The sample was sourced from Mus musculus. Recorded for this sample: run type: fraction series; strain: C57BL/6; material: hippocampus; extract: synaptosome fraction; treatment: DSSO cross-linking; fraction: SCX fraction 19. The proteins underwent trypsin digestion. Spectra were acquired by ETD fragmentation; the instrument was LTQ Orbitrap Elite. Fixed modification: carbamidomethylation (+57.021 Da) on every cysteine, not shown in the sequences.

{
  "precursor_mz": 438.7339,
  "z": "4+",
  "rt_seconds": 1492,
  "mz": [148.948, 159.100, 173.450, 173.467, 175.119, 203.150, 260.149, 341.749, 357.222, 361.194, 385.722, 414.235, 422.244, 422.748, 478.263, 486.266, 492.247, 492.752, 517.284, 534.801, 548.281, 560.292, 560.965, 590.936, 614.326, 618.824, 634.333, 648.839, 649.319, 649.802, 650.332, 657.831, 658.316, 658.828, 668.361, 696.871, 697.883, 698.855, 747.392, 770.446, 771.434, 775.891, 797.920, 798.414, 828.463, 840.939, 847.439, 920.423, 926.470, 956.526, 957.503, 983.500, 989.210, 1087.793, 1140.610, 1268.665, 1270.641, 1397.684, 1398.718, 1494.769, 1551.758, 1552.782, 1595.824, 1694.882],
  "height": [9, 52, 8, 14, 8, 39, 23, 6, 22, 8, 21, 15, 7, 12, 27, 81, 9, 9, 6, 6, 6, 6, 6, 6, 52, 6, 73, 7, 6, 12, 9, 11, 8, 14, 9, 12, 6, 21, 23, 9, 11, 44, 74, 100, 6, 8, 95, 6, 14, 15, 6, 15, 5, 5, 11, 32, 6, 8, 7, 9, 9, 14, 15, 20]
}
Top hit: GKGPEQSPQGRPVGTTR
Estimated probability: 99%
Could also be: none
Explained intensity: 71%
Cleavages seen: 13 of 16
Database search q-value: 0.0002
Taxon: Mus musculus
Marked peaks: c8 (798.414), c5 (486.266), c16^2+ (797.920), z12^2+ (634.333), c6 (614.326), z1 (159.100), z15^2+ (775.891), c2 (203.150), z12+H (1268.665), z9^2+ (478.263), z2 (260.149), c15^2+ (747.392), c4 (357.222), z13^2+ (698.855), z7^2+ (385.722), y16 (1694.882), z8^2+ (414.235), z9+H (956.526), c10 (983.500), c9 (926.470), c14^2+ (696.871), z11+H (1140.610), c13^2+ (668.361), c10^2+ iso1 (492.752), z7 (770.446), c10^2+ (492.247), z14+H (1494.769), z3 (361.194), y1 (175.119), z16^3+ (560.292), c12^2+ (618.824), z5 (517.284), z8+H (828.463)